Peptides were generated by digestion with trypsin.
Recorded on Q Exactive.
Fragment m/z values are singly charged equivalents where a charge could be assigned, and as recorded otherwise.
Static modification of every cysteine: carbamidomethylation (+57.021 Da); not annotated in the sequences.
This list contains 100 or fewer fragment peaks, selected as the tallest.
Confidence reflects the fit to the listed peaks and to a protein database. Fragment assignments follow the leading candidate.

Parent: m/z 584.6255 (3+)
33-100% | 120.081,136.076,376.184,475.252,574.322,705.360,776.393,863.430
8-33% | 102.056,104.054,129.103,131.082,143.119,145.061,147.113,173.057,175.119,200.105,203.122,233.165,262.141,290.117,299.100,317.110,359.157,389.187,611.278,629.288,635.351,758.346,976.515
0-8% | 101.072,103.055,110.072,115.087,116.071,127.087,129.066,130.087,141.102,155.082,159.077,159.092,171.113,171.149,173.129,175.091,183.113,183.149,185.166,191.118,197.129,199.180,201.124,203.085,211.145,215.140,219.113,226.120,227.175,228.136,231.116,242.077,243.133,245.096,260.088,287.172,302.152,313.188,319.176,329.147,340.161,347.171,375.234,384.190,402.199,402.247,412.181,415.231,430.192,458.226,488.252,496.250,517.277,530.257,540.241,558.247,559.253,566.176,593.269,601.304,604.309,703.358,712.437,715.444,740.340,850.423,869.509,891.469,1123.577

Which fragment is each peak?
120.08 (imm. F), 863.43 (y(8)), 475.25 (y(4)), 574.32 (y(5)), 705.36 (y(6)), 376.18 (y(3)), 776.39 (y(7)), 611.28 (b(8)-H2O), 758.35 (b(9)-H2O), 629.29 (b(8)), 104.05 (imm. M), 129.10 (y(1)-H2O), 389.19 (internal-SAMV), 299.10 (b(4)-H2O), 262.14 (y(2)), 976.52 (y(9)), 147.11 (y(1)), 290.12 (internal-SAM), 359.16 (y(3)-NH3), 173.06 (b(2)), 200.11 (internal-GAA), 317.11 (b(4)), 145.06 (a(2)), 203.12 (internal-MV-CO), 131.08 (internal-SA-CO), 143.12 (internal-GI-CO), 458.23 (y(4)-NH3), 130.09 (y(1)-NH3), 329.15 (internal-VND), 402.20 (a(5)), 101.07 (internal-GA-CO), 302.15 (internal-AMV), 347.17 (internal-GAAF), 231.12 (internal-MV), 201.12 (internal-IS), 129.07 (internal-GA), 313.19 (internal-VVN), 430.19 (b(5)), 540.24 (b(7)-H2O), 173.13 (internal-IS-CO), 260.09 (b(3)), 171.11 (internal-GI), 159.08 (internal-SA), 191.12 (internal-AF-CO), 183.11 (internal-IS-H2O), 203.09 (internal-AM), 242.08 (b(3)-H2O), 219.11 (internal-AF), 530.26 (a(7)), 1123.58 (y(10)), 175.09 (internal-AM-CO), 228.14 (internal-GIG), 558.25 (b(7)), 412.18 (b(5)-H2O)

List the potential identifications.
DGSGIGAAFISAMVVNDK [0.99]

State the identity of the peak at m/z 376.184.
At m/z 376.184 the ion is y(3), which denotes the last 3 residues (NDK), charge 1+.

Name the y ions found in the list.
y1, y2, y3, y4, y5, y6, y7, y8, y9 and y10.

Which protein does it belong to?
Phosphotransferase (Tb10.70.5820, Q38C42), residues 454 to 471.